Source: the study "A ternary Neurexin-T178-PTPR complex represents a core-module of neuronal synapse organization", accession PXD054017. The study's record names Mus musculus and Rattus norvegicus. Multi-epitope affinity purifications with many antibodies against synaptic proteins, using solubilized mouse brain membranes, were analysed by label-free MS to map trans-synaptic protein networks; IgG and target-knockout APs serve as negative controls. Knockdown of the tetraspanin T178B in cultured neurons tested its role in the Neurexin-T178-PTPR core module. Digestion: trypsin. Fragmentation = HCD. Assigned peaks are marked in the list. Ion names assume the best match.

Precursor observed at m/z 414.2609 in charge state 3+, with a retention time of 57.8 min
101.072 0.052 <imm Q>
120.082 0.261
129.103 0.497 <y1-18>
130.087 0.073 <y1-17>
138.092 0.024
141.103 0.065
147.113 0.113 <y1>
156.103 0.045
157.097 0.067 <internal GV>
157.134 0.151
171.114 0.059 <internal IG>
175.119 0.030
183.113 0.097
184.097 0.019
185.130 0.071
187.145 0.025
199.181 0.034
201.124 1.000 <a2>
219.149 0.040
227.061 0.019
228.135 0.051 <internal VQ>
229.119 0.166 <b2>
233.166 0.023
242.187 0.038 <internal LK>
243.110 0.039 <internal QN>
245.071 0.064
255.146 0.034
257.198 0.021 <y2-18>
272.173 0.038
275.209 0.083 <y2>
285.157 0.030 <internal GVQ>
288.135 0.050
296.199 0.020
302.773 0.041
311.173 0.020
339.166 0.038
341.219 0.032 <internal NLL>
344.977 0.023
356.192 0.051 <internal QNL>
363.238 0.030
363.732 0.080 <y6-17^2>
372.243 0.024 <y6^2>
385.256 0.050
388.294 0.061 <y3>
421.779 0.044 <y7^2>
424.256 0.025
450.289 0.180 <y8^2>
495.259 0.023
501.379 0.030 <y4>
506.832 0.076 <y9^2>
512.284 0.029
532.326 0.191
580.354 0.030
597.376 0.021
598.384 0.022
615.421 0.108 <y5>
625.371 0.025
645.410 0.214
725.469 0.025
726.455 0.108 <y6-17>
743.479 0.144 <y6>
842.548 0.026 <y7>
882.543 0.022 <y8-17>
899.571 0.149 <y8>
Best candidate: DLIGVQNLLKK
Match confidence: 0.99
Runners-up: -
Molecular formula: C56H101N15O16 | Theoretical neutral mass: 1239.7551 Da | Matched intensity: 64% | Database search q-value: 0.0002 | Neutral mass: 1239.761 Da | Residues the ladder does not order: D1-L2